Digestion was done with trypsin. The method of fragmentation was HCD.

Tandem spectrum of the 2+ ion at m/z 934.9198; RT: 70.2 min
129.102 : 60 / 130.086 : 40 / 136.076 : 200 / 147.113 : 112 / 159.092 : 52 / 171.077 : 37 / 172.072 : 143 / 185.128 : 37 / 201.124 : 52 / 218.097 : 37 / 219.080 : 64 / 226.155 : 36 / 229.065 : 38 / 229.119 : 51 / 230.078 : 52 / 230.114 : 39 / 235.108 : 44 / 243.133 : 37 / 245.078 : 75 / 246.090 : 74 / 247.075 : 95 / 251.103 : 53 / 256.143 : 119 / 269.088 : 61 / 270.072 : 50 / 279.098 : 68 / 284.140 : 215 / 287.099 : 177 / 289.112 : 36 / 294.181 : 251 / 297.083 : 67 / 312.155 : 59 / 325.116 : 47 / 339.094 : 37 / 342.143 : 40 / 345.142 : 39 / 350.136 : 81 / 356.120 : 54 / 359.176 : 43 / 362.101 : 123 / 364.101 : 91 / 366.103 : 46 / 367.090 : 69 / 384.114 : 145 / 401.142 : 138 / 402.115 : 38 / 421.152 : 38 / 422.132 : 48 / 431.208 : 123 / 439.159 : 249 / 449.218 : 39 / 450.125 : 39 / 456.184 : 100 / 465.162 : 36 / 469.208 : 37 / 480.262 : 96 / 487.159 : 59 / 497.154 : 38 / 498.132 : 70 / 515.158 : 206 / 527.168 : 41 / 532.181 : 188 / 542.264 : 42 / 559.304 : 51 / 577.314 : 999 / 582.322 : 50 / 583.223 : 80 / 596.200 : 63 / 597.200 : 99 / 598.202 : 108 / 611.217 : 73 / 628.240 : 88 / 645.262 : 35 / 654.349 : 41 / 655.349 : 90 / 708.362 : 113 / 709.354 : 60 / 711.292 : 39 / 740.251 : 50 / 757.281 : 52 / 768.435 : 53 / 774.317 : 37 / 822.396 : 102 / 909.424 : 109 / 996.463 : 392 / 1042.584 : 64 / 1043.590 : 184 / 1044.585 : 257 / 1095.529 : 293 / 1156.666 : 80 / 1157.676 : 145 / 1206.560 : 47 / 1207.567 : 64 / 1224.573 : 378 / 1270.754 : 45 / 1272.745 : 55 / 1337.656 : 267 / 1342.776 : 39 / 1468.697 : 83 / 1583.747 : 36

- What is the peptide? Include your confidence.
  NGDNMLEVSSNMPWFK
Match probability: 99%

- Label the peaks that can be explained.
  147.11 (y1) | 294.18 (y2) | 480.26 (y3) | 577.31 (y4) | 822.40 (y6) | 909.42 (y7) | 996.46 (y8) | 1095.53 (y9) | 1224.57 (y10) | 1337.66 (y11) | 1468.70 (y12) | 172.07 (b2) | 287.10 (b3) | 401.14 (b4) | 532.18 (b5) | 645.26 (b6) | 129.10 (y1-H2O) | 130.09 (y1-NH3) | 559.30 (y4-H2O) | 1206.56 (y10-H2O) | 269.09 (b3-H2O) | 270.07 (b3-NH3) | 384.11 (b4-NH3) | 515.16 (b5-NH3) | 628.24 (b6-NH3) | 757.28 (b7-NH3) | 201.12 (internal-EV-CO) | 218.10 (internal-NM-CO) | 229.12 (internal-EV) | 230.08 (internal-DN) | 243.13 (internal-LE) | 246.09 (internal-NM) | 256.14 (internal-PW-CO) | 284.14 (internal-PW) | 289.11 (internal-SSN) | 359.18 (internal-NML) | 431.21 (internal-PWF) | 159.09 (W immonium) | 1207.57 (y10-H2O isotope)

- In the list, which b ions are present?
  b2, b3, b4, b5 and b6.